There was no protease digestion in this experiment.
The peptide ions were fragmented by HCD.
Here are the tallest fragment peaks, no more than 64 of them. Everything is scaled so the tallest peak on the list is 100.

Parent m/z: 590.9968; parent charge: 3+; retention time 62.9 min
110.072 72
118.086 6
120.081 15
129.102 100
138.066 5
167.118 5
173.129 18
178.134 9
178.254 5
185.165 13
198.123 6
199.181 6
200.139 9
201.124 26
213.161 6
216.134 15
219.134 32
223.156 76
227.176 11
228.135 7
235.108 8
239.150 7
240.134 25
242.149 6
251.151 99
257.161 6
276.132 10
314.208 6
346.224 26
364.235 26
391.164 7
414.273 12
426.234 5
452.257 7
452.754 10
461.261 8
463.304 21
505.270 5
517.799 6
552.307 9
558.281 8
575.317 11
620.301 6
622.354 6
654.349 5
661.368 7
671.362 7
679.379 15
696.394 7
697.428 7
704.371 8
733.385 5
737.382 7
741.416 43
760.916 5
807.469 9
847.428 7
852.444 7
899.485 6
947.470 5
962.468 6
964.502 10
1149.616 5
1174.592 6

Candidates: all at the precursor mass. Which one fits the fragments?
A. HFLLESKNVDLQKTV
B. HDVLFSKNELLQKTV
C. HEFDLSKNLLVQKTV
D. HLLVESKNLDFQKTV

Option D, HLLVESKNLDFQKTV.

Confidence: very strong
Fragment annotation:
251.151: b2
223.156: a2
110.072: imm. H
219.134: y2
346.224: b3-H2O
364.235: b3
201.124: y2-H2O
463.304: b4
216.134: internal-SK
679.379: b6
120.081: imm. F
185.165: internal-LV-CO
575.317: b10++
227.176: internal-LL
276.132: internal-FQ
452.754: b8-NH3++
964.502: y8
200.139: internal-NL-CO
807.469: b7
461.261: b8++
704.371: y12++
228.135: internal-NL
391.164: internal-DFQ
661.368: b6-H2O
737.382: y6
452.257: b8-H2O++
213.161: internal-LV
199.181: internal-LL-CO
517.799: b9++
622.354: y5
257.161: internal-QK
118.086: y1
198.123: internal-SK-H2O
947.470: y8-NH3
760.916: y13++
1149.616: b10